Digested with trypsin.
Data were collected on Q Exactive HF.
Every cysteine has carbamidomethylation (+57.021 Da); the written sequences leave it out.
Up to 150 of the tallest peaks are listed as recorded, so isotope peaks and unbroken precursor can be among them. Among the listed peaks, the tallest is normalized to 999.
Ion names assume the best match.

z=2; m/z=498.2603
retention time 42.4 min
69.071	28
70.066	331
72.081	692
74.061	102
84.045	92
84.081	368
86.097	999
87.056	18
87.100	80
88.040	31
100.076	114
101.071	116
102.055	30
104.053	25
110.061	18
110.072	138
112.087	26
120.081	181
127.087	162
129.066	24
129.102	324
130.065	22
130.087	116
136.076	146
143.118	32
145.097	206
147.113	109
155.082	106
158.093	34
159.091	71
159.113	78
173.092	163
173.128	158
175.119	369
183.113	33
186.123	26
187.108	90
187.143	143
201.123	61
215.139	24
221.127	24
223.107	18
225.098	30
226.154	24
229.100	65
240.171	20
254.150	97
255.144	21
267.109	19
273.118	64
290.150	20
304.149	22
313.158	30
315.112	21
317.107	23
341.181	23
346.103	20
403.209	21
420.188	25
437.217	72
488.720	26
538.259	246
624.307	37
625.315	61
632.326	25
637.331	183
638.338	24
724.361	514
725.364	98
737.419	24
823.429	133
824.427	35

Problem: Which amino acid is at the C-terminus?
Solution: Arginine, symbol R.

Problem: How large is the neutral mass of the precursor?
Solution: The calculation (m/z − 1.00728) × 2 returns 994.506 Da.

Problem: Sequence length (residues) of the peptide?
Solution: The peptide has 9 residues.

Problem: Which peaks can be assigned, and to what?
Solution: y1 at 175.12 | y3 at 437.22 | y4 at 538.26 | y5 at 637.33 | y6 at 724.36 | y7 at 823.43 | b2 at 173.09 | y1-NH3 at 158.09 | y2-NH3 at 273.12 | y3-NH3 at 420.19 | y7-H2O^2+ at 403.21 | b2-H2O at 155.08 | b3-H2O at 254.15 | b4-H2O at 341.18 | a2 at 145.10 | internal VS-CO at 159.11 | internal TV-CO at 173.13 | internal TV-H2O at 183.11 | internal VS at 187.11 | internal TV at 201.12 | Imm-V at 72.08 | Imm-T at 74.06 | Imm-D at 88.04 | Imm-R-NH3 at 112.09 | Imm-F at 120.08 | y5 iso1 at 638.34 | y6 iso1 at 725.36 | y7 iso1 at 824.43

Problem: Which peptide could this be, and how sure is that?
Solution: ATVSVTFDR, probability 99%

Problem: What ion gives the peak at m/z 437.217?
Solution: mz=437.217; ion=y3; description=the last 3 residues (FDR), charge 1+